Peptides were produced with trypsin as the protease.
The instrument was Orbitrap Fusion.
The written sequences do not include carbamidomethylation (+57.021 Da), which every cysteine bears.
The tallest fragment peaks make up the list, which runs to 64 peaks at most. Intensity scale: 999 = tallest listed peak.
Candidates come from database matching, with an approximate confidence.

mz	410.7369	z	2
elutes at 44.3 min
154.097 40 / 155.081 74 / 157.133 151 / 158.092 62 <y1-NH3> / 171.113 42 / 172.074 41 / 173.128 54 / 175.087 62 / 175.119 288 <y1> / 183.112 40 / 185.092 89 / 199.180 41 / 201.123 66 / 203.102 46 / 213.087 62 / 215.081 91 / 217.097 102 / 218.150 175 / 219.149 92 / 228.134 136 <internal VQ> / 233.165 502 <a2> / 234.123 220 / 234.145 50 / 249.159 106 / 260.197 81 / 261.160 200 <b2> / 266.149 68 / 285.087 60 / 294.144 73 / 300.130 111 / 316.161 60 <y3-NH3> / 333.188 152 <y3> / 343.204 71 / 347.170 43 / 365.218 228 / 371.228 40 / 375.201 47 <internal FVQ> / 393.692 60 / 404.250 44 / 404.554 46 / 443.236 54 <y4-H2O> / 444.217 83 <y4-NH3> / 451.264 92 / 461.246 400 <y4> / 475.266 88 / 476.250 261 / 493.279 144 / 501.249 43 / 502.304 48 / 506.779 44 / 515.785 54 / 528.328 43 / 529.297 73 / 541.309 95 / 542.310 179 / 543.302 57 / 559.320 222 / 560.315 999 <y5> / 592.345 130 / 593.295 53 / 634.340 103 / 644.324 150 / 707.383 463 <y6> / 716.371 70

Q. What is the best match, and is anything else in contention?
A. {"IFVQSAR": "99%"}

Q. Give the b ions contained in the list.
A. b2.